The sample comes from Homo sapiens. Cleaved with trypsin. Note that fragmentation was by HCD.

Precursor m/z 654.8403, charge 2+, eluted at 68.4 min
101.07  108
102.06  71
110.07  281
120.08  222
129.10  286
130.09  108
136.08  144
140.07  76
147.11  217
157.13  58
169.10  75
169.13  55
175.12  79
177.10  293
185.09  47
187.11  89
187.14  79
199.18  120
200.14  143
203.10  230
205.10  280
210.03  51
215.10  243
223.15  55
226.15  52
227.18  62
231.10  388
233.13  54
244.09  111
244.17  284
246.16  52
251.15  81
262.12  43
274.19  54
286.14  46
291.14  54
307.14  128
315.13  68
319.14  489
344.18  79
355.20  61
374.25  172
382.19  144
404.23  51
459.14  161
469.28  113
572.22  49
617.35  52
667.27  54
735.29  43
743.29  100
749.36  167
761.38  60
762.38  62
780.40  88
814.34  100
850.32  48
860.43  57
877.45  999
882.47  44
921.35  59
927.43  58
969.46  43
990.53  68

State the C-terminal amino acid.
Lysine [K].

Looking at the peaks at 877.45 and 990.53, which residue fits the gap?
The difference is 113.08, which corresponds to leucine or isoleucine (L/I), residue mass 113.08.

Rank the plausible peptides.
GFNLPYQDARK, 0.99

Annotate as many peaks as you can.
[(101.07, "imm Q"), (120.08, "imm F"), (129.10, "y1-18"), (130.09, "y1-17"), (136.08, "imm Y"), (147.11, "y1"), (177.10, "a2"), (205.10, "b2"), (244.09, "QD internal"), (262.12, "FN internal"), (291.14, "a3"), (315.13, "QDA internal"), (319.14, "b3"), (374.25, "y3"), (382.19, "y6-17^2"), (762.38, "y6-18"), (780.40, "y6"), (860.43, "y7-17"), (877.45, "y7"), (990.53, "y8")]

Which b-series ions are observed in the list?
b2 and b3.